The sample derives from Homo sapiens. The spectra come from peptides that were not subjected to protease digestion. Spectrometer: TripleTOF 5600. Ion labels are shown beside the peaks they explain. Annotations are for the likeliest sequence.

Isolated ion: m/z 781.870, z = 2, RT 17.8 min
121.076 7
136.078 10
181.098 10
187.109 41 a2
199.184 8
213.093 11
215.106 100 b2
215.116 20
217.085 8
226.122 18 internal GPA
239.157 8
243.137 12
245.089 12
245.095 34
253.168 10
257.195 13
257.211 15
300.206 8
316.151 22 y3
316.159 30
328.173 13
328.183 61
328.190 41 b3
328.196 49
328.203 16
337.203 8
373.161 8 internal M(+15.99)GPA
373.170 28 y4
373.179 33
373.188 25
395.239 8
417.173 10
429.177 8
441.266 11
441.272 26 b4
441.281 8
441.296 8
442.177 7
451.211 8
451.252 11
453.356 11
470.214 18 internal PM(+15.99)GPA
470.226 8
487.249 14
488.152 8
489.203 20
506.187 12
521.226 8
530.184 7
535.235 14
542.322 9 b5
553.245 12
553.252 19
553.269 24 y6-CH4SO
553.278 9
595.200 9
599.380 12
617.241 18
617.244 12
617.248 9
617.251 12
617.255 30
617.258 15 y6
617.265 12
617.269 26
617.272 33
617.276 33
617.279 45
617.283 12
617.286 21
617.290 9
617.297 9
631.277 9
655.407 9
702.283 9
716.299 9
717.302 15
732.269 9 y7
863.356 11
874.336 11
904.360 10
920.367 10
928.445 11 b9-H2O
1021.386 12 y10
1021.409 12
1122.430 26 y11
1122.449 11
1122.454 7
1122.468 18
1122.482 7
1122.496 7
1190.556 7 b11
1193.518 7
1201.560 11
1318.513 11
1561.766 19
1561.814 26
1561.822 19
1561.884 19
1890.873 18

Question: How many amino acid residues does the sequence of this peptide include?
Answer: Peptide length = 15 residues.

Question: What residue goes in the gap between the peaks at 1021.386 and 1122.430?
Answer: Gap of 101.044 observed, consistent with residue mass 101.048 for threonine (T).

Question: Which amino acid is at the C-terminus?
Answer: E, glutamate.

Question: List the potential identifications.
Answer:
#1 DVIITDSSDPM(+15.99)GPAE: 0.90

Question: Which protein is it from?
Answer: Spermidine synthase (SRM, P19623), residues 168 to 182.

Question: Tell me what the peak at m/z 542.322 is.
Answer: That's b5 at m/z 542.322, in other words the first 5 residues (DVIIT), charge 1+.

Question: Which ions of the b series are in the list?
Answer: b2, b3, b4, b5 and b11.

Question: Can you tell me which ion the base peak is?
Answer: Ion b2 is the peak at m/z 215.106: the first 2 residues (DV), charge 1+.